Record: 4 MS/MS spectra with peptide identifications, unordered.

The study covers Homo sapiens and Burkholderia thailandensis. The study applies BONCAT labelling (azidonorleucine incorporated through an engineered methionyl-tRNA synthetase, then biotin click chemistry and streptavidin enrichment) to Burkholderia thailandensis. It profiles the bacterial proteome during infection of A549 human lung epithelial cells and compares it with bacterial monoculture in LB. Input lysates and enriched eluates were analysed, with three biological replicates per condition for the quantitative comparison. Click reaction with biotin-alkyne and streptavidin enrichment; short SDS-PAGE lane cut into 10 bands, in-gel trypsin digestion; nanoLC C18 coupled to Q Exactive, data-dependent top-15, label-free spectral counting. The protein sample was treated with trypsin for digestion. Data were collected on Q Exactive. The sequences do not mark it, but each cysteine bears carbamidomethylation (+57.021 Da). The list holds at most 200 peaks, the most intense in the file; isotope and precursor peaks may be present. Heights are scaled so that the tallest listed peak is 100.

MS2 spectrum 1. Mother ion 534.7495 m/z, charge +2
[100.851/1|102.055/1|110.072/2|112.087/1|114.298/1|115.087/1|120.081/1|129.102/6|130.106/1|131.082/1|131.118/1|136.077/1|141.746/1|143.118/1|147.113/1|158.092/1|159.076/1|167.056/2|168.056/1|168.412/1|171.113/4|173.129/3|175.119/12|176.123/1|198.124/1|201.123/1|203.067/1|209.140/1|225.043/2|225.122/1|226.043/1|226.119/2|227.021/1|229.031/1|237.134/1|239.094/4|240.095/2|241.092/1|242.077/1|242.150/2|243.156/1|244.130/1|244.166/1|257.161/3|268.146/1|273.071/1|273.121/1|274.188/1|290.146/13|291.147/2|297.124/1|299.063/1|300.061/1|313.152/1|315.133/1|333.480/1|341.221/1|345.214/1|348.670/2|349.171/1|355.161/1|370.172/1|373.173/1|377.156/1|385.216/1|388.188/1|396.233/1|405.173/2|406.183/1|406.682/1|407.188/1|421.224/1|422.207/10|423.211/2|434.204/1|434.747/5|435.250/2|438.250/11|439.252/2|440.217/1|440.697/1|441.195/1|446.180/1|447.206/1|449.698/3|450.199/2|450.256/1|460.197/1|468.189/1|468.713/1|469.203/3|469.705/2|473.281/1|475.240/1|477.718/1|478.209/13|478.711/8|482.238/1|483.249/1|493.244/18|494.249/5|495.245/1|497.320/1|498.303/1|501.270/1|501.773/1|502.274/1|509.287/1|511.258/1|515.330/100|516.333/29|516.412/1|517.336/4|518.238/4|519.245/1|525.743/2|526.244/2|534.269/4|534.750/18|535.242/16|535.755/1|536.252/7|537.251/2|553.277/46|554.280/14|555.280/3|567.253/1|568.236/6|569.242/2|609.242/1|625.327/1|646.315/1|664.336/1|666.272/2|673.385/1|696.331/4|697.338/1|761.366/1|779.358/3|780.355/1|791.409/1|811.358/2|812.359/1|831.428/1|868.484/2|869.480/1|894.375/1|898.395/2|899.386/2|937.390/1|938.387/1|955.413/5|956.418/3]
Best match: TNTALYDDR
ID confidence: 0.90
Other contenders: none
Elemental formula: C44H69N13O18
Intensity explained: 14%
Backbone bonds with an ion: 4 of 8
Precursor neutral mass: 1067.484 Da
Interpreted peaks: 112.087 immonium R-NH3, 136.077 immonium Y, 158.092 y1-NH3, 175.119 y1, 176.123 y1 13C, 273.121 y2-NH3, 290.146 y2, 291.147 y2 13C, 370.172 b4-H2O, 405.173 y3, 501.270 b5, 525.743 precursor-H2O++, 526.244 precursor-H2O++ 13C, 534.750 precursor++, 568.236 y4, 569.242 y4 13C, 646.315 b6-H2O, 664.336 b6, 779.358 b7, 780.355 b7 13C

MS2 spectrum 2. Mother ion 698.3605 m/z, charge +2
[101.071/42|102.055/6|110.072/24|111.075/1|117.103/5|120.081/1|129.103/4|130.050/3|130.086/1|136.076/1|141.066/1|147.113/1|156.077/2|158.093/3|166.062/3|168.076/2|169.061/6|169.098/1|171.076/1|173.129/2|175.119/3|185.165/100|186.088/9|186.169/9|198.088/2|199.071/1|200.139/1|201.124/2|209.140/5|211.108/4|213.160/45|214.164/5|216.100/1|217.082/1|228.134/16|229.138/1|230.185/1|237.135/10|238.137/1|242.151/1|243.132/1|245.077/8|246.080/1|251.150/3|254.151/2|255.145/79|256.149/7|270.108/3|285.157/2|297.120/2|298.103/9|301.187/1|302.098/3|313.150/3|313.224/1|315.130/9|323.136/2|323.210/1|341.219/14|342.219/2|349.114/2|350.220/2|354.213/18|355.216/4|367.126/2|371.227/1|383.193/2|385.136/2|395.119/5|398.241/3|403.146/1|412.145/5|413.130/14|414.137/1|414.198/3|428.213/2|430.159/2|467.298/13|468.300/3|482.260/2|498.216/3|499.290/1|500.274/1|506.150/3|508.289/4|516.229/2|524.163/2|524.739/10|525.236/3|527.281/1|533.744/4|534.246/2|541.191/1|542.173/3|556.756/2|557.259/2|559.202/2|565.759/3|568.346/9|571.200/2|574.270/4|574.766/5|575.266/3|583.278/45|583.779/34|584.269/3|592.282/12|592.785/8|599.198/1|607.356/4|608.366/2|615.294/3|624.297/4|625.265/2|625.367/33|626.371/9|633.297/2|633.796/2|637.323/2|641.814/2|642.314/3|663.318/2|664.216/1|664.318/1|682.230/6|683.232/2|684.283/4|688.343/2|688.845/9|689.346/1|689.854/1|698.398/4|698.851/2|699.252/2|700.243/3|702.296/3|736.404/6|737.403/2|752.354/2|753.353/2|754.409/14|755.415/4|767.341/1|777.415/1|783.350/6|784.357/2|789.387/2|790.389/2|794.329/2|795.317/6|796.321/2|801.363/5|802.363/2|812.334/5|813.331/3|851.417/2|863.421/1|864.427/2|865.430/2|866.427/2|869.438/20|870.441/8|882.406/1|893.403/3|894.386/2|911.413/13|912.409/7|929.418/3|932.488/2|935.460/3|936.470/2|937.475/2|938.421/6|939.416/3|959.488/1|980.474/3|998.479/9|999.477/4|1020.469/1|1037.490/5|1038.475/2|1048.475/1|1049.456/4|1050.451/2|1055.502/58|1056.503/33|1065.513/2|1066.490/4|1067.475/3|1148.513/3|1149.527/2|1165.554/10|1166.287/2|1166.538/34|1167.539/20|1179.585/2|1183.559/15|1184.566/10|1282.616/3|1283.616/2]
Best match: IVQGEDEGTLVHV
ID confidence: 0.99
Other contenders: none
Elemental formula: C60H98N16O22
Intensity explained: 73%
Backbone bonds with an ion: 11 of 12
Precursor neutral mass: 1394.706 Da
Interpreted peaks: 101.071 immonium Q, 102.055 immonium E, 110.072 immonium H, 111.075 immonium H 13C, 158.093 internal QG-CO, 185.165 a2, 186.088 internal QG, 186.169 a2 13C, 200.139 internal VQ-CO, 213.160 b2, 214.164 b2 13C, 217.082 internal ED-CO, 228.134 internal VQ, 229.138 internal VQ 13C, 237.135 y2-H2O, 238.137 y2-H2O 13C, 245.077 internal ED, 246.080 internal ED 13C, 255.145 y2, 256.149 y2 13C, 285.157 internal VQG, 297.120 internal QGE-H2O, 302.098 internal GED, 313.224 a3, 315.130 internal QGE, 323.210 b3-H2O, 341.219 b3, 342.219 b3 13C, 350.220 internal LVH, 354.213 y3, 355.216 y3 13C, 371.227 internal GTLV, 398.241 b4, 403.146 internal DEGT, 414.198 internal VQGE, 430.159 internal QGED, 467.298 y4, 468.300 y4 13C, 499.290 a5, 527.281 b5, 568.346 y5, 583.278 y11-H2O++, 583.779 y11-H2O++ 13C, 592.282 y11++, 592.785 y11++ 13C, 607.356 y6-H2O, 624.297 b6-H2O, 625.367 y6, 626.371 y6 13C, 641.814 y12++, 642.314 b6, 736.404 y7-H2O, 737.403 y7-H2O 13C, 754.409 y7, 755.415 y7 13C, 851.417 y8-H2O, 869.438 y8, 870.441 y8 13C, 911.413 b9-H2O, 912.409 b9-H2O 13C, 929.418 b9, 980.474 y9-H2O, 998.479 y9, 999.477 y9 13C, 1037.490 y10-H2O, 1055.502 y10, 1056.503 y10 13C, 1165.554 y11-H2O, 1166.538 y11-NH3, 1167.539 y11-NH3 13C, 1183.559 y11, 1184.566 y11 13C, 1282.616 y12, 1283.616 y12 13C

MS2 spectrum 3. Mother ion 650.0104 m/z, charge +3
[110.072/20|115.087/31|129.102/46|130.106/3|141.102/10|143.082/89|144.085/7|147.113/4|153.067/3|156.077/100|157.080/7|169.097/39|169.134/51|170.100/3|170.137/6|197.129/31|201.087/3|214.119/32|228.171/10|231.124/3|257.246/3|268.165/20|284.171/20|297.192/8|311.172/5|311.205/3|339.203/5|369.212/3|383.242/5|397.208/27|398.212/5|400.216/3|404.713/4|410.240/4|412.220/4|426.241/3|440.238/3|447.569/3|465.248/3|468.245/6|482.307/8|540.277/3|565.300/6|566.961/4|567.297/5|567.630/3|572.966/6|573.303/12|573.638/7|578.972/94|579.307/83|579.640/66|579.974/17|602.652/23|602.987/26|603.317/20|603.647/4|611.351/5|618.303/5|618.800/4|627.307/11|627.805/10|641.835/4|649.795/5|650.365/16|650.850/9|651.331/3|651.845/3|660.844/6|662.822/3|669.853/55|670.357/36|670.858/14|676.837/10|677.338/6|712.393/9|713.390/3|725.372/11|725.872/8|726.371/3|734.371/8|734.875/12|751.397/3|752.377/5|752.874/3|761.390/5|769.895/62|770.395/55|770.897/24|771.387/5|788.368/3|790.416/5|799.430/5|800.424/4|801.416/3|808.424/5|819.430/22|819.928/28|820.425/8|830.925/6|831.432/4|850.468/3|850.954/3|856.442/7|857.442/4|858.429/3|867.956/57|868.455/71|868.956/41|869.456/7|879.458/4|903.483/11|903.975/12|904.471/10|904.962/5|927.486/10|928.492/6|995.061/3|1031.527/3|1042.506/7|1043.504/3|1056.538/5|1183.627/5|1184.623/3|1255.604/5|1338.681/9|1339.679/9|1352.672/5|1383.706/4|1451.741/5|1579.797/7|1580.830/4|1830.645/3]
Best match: AAAPVAEPAKDAGSTEVVKH
ID confidence: 0.99
Other contenders: none
Elemental formula: C84H138N24O29
Intensity explained: 81%
Backbone bonds with an ion: 16 of 19
Precursor neutral mass: 1947.009 Da
Interpreted peaks: 110.072 immonium H, 115.087 a2, 141.102 internal AP-CO, 143.082 b2, 144.085 b2 13C, 156.077 y1, 157.080 y1 13C, 169.097 internal AP, 169.134 internal PV-CO, 170.100 internal AP 13C, 170.137 internal PV-CO 13C, 197.129 internal PV, 201.087 internal AE, 214.119 b3, 228.171 internal VK, 268.165 internal APV, 284.171 y2, 297.192 internal PAK, 311.172 b4, 339.203 internal AAPV, 383.242 y3, 397.208 internal PVAE, 398.212 internal PVAE 13C, 400.216 y7++, 410.240 b5, 412.220 internal PAKD, 482.307 y4, 540.277 internal PAKDAG, 565.300 internal PVAEPA, 578.972 y17+++, 579.307 y17+++ 13C, 579.640 y17+++ 13C2, 579.974 y17+++ 13C3, 602.652 y18+++, 602.987 y18+++ 13C, 603.317 y18+++ 13C2, 603.647 y18+++ 13C3, 611.351 y5, 660.844 y13-H2O++, 669.853 y13++, 670.357 y13++ 13C, 670.858 y13++ 13C2, 712.393 y6, 713.390 y6 13C, 725.372 y14-H2O++, 725.872 y14-H2O++ 13C, 726.371 y14-H2O++ 13C2, 734.371 y14++, 734.875 y14++ 13C, 761.390 y15-NH3++, 769.895 y15++, 770.395 y15++ 13C, 770.897 y15++ 13C2, 799.430 y7, 819.430 y16++, 819.928 y16++ 13C, 820.425 y16++ 13C2, 856.442 y8, 857.442 y8 13C, 867.956 y17++, 868.455 y17++ 13C, 868.956 y17++ 13C2, 869.456 y17++ 13C3, 903.483 y18++, 927.486 y9, 928.492 y9 13C, 1042.506 y10, 1043.504 y10 13C, 1338.681 y13, 1339.679 y13 13C

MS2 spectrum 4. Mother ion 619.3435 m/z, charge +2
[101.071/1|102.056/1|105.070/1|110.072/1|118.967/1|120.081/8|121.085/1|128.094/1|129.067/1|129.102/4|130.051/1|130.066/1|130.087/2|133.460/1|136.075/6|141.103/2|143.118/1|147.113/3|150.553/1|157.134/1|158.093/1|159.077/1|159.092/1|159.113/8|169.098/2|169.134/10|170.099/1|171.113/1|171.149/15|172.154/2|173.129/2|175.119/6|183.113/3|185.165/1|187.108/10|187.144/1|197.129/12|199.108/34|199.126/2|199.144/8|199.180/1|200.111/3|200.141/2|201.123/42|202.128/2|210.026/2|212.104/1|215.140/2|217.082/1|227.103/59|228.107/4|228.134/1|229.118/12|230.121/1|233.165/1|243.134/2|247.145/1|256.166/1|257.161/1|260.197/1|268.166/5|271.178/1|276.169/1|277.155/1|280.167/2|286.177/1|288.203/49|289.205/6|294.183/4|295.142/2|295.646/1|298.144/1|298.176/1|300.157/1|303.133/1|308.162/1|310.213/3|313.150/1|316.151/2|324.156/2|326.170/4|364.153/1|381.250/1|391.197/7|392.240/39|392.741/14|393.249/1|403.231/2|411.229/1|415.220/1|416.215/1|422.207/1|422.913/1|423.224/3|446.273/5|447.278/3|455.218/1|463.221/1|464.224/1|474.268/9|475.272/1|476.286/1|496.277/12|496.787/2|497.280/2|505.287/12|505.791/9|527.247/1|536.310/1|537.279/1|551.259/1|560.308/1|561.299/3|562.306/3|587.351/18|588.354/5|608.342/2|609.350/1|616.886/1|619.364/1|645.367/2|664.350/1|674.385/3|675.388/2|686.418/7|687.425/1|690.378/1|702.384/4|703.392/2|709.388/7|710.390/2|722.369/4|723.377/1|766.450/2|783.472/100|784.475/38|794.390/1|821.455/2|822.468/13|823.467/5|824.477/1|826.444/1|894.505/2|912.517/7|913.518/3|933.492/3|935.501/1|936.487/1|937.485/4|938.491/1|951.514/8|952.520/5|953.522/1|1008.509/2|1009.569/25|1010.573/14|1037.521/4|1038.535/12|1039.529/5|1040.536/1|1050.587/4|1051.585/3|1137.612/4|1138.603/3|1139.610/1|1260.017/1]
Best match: DLPEPVIADIR
ID confidence: 0.99
Other contenders: none
Elemental formula: C55H92N14O18
Intensity explained: 66%
Backbone bonds with an ion: 9 of 10
Precursor neutral mass: 1236.672 Da
Interpreted peaks: 102.056 immonium E, 158.093 y1-NH3, 169.134 internal PV-CO, 175.119 y1, 197.129 internal PV, 199.108 internal PE-CO, 201.123 a2, 202.128 a2 13C, 227.103 internal PE, 228.107 internal PE 13C, 229.118 b2, 230.121 b2 13C, 271.178 y2-NH3, 288.203 y2, 289.205 y2 13C, 294.183 y5++, 298.176 a3, 300.157 internal IAD, 308.162 b3-H2O, 310.213 internal PVI, 324.156 internal PEP, 326.170 b3, 381.250 internal PVIA, 392.240 y7++, 392.741 y7++ 13C, 403.231 y3, 423.224 internal PEPV, 455.218 b4, 474.268 y4, 475.272 y4 13C, 496.277 y9-H2O++, 505.287 y9++, 505.791 y9++ 13C, 536.310 internal PEPVI, 587.351 y5, 588.354 y5 13C, 686.418 y6, 687.425 y6 13C, 766.450 y7-NH3, 783.472 y7, 784.475 y7 13C, 894.505 y8-H2O, 912.517 y8, 913.518 y8 13C, 1009.569 y9, 1010.573 y9 13C